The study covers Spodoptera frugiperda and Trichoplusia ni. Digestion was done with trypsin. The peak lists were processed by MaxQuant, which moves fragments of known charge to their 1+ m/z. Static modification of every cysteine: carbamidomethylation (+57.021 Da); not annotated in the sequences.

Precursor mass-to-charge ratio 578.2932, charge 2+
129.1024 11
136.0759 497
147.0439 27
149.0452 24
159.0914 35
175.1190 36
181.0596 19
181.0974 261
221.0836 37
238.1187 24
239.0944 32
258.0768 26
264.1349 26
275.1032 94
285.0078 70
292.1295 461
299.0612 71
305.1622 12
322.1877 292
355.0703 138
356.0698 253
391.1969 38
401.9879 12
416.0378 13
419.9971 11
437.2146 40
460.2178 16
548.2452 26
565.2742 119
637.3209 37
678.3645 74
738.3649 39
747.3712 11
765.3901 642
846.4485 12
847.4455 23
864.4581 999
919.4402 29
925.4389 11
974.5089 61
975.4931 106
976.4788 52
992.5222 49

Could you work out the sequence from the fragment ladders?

Precursor m/z 578.2932 at 2+ works out to 1154.572 Da neutral mass.

y ladder as read from the C-terminus, with water plus a proton (19.018) as the base:
y1 175.1190: +156.1012 = R
y2 322.1877: +147.0687 = F
y3 437.2146: +115.0269 = D
y4 565.2742: +128.0596 = Q
y5 678.3645: +113.0903 = L/I
y6 765.3901: +87.0256 = S
y7 864.4581: +99.0680 = V
y8 992.5222: +128.0641 = Q
Intact peptide (MH+) less the final y ion: 163.06 = Y

We read the b series from the N-terminus, starting from a proton (1.007):
b2 292.1295: +291.1222 = a gap that could be Q + Y
b3 391.1969: +99.0674 = V

matched_peptide = YQVSIQDFR; calculated_mass = 1154.572 Da. The mass differences alone cannot distinguish L from I.

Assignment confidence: very high, 99%
Peak identities: 136.08 imm Y, 175.12 y1, 264.13 a2, 275.10 b2-NH3, 292.13 b2, 305.16 y2-NH3, 322.19 y2, 391.20 b3, 437.21 y3, 460.22 b4-H2O, 548.25 y4-NH3, 565.27 y4, 678.36 y5, 765.39 y6, 846.45 y7-H2O, 864.46 y7, 974.51 y8-H2O, 975.49 y8-NH3, 992.52 y8